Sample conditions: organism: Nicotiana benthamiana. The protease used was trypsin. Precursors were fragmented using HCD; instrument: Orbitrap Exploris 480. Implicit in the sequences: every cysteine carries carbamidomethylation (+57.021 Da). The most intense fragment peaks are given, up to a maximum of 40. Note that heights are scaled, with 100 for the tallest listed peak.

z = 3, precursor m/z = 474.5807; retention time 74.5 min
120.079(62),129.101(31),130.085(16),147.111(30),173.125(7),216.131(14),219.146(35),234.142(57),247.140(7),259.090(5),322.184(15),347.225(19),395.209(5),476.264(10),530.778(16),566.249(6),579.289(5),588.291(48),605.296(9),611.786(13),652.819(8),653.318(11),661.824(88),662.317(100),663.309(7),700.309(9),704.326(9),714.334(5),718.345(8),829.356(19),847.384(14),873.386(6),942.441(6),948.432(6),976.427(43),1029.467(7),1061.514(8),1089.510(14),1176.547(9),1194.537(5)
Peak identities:
  147.111 y1
  234.142 y2
  347.225 y3
  476.264 y4
  530.778 y9^2
  588.291 y10^2
  661.824 y11^2
  247.140 b2
  704.326 b6
  129.101 y1-H2O
  130.085 y1-NH3
  216.131 y2-H2O
  579.289 y10-H2O^2
  652.819 y11-H2O^2
  219.146 a2
  259.090 int(EE)
  120.079 immonium F
  653.318 y11-H2O^2 iso1
Best hit: VFDREGLEELSK, confident, 99%
Calculated mass: 1420.7198 Da
Backbone bonds with an ion: 8 of 11
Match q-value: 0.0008
Order not shown by the fragments: R4-G6, L7-E8